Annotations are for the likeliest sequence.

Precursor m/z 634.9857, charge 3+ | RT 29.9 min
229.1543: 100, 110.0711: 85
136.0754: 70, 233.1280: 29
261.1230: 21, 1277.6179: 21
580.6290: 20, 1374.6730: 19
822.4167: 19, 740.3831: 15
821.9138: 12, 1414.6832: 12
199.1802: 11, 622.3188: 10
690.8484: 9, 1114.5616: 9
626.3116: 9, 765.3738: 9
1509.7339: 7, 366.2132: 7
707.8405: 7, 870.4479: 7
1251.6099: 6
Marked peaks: {"imm(H)": 110.0711, "imm(Y)": 136.0754, "y2": 229.1543, "a2": 233.1280, "b2": 261.1230, "y3": 366.2132, "y15 3+": 580.6290, "y12 2+": 690.8484, "y13 2+": 740.3831, "y14 2+": 821.9138, "y14 2+ isotope": 822.4167, "y15 2+": 870.4479}
Peptide: YPYVEGLRLDEAMHPL - good, 90%
Modified residues: none
Molecular formula: C87H131N21O25S
Calculated monoisotopic mass: 1901.9346 Da
Explained intensity: 77%
Backbone bonds with an ion: 6 of 15
Protein: Protein-methionine-sulfoxide reductase catalytic subunit MsrP (msrP, Q8XB74)
Stretches of unproven order: E5-M13, P15-L16

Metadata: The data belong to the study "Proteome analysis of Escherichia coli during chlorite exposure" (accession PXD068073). This one is from Escherichia coli. Enzyme: trypsin. Mass spectrometer used: Orbitrap Astral.